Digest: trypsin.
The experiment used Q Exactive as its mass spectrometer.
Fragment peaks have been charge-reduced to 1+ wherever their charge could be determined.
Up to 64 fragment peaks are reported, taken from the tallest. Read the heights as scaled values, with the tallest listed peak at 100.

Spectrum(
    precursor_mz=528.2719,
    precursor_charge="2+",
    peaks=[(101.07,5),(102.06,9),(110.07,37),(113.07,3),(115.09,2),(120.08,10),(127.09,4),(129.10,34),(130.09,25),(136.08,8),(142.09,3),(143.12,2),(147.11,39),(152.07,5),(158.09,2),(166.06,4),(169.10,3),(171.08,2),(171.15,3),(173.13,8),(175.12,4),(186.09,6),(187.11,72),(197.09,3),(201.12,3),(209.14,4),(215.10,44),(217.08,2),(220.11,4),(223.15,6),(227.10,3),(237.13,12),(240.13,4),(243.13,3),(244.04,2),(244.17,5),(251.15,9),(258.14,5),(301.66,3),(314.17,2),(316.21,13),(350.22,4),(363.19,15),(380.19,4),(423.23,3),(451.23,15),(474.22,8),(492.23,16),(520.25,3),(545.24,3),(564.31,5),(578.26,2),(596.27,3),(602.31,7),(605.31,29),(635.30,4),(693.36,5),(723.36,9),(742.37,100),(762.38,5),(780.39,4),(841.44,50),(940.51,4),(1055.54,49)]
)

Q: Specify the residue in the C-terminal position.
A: K, lysine.

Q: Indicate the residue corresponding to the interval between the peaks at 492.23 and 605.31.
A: The difference is 113.08, which corresponds to leucine or isoleucine (L/I), residue mass 113.08.

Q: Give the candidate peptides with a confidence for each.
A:
#1 DVVHIESEK (prob. 99%)

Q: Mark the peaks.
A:
102.06 → imm E
110.07 → imm H
129.10 → y1-H2O
130.09 → y1-NH3
147.11 → y1
187.11 → a2
197.09 → b2-H2O
209.14 → VH-CO internal
215.10 → b2
217.08 → ES internal
223.15 → HI-CO internal
237.13 → VH internal
243.13 → IE internal
251.15 → HI internal
258.14 → y2-H2O
314.17 → b3
350.22 → VHI internal
363.19 → y3
380.19 → HIE internal
423.23 → a4
451.23 → b4
474.22 → y4-H2O
492.23 → y4
564.31 → b5
605.31 → y5
693.36 → b6
742.37 → y6
762.38 → b7-H2O
780.39 → b7
841.44 → y7
940.51 → y8
1055.54 → parent

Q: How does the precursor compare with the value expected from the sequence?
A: The calculated m/z equals 528.2720; accordingly, the error equals -0.2 ppm.

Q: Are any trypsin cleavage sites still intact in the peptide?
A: Missed sites: 0.